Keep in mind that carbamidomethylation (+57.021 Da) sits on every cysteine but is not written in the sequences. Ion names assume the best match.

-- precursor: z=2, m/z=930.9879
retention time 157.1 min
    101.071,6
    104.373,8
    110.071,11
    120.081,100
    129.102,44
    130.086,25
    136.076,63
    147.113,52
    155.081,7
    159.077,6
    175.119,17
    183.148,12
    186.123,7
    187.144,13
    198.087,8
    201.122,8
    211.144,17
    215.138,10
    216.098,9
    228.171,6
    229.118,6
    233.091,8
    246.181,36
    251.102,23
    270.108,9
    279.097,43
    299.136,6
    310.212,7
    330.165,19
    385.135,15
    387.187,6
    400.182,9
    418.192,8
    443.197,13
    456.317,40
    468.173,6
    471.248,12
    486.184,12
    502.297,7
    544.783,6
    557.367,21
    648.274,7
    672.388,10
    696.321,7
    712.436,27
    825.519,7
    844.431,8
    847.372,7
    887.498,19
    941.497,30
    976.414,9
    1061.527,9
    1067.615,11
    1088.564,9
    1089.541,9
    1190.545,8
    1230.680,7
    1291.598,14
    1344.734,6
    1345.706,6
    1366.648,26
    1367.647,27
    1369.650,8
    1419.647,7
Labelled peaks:
mz,ion
147.113,y1 +K
246.181,y2 +V
502.297,y5 +AQG
712.436,y7 +PL
825.519,y8 +L
1067.615,y11 +GNA
1230.680,y12 +Y
1344.734,y13 +N
418.192,b4
129.102,y1-18
130.086,y1-17
228.171,y2-18
299.136,b3-18
400.182,b4-18
101.071,immonium Q
136.076,immonium Y
Possible sequences:
#1 TTNTVNYGNALPLAQGVK 90%
Elemental formula: C81H133N23O27; Monoisotopic mass: 1859.9741 Da; Bonds covered: 9 of 17; Source protein: aldehyde dehydrogenase (NAD(+)) (L490_0427, A0ABR4R8T1); Taxon: Bordetella bronchiseptica; Precursor neutral mass: 1859.961 Da; Stretches of unproven order: T1-T4, G8-A10, P12-L13, A14-G16

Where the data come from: Material from Bordetella bronchiseptica was analysed. Conditions of this sample: material: cells; medium: Stainer-Scholte medium. Protein cleavage by trypsin. Instrument = Q Exactive.